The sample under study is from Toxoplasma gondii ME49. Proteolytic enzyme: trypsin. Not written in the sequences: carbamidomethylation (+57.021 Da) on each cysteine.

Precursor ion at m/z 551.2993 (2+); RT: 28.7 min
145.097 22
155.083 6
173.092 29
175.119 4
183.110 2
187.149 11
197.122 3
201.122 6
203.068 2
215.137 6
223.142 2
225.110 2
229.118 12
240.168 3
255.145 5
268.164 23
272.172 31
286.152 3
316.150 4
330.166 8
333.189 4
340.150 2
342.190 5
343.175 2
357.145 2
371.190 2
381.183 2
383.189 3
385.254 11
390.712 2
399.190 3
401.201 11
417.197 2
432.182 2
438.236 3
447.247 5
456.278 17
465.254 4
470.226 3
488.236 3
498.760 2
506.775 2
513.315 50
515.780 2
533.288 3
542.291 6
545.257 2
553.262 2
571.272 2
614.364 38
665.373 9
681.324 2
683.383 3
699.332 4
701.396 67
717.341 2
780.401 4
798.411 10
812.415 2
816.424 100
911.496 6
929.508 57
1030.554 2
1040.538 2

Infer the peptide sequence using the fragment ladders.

The neutral mass of the precursor (m/z 551.2993, 2+) is 1100.584 Da.

Reading the y ions from the C-terminus, with water plus a proton (19.018) as the start:
y1 175.119: +156.101 = R
y2 272.172: +97.053 = P
y3 385.254: +113.082 = L/I
y(n) 513.315: +128.061 = a gap that may be Q, or A + G (this step gives no order)
y(n) 614.364: +101.049 = T
y(n) 701.396: +87.032 = S
y(n) 816.424: +115.028 = D
y(n) 929.508: +113.084 = L/I
y(n) 1030.554: +101.046 = T
Last y ion to whole peptide (MH+): 71.04 = A

b ladder as read from the N-terminus, with a proton (1.007) as the base:
b2 173.092: +172.085 = a gap that may be A + T (this step gives no order)
b4 401.201: +228.109 = a gap that may be D + L/I, or E + V, or M + P (this step gives no order)
b5 488.236: +87.035 = S
b(n) 717.341: +229.105 = a gap that may be Q + T (this step gives no order)
(MH+ - H2O) less the final b ion: 366.24 = a stretch that the mass alone does not identify

Result: ATLDST<gap 128.061>LPR, incomplete where a mass is shown. Mass does not tell L from I, so L stands for either.

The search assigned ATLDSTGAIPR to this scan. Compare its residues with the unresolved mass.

GA accounts for the 128.061 gap (calc. 128.059).
Calculated mass 1100.583 Da; observed 1100.584 Da.

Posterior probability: 0.99
Marked peaks:
175.119 → y1
272.172 → y2
385.254 → y3
513.315 → y5
614.364 → y6
701.396 → y7
816.424 → y8
929.508 → y9
465.254 → y9^2+
1030.554 → y10
515.780 → y10^2+
173.092 → b2
401.201 → b4
488.236 → b5
717.341 → b8
255.145 → y2-NH3
683.383 → y7-H2O
798.411 → y8-H2O
911.496 → y9-H2O
506.775 → y10-H2O^2+
155.083 → b2-H2O
268.164 → b3-H2O
383.189 → b4-H2O
470.226 → b5-H2O
571.272 → b6-H2O
699.332 → b8-H2O
812.415 → b9-H2O
145.097 → a2
542.291 → precursor-H2O^2+
201.122 → int. LD-CO
203.068 → int. DS
215.137 → int. TL
229.118 → int. LD
316.150 → int. LDS
330.166 → int. TLD
417.197 → int. TLDS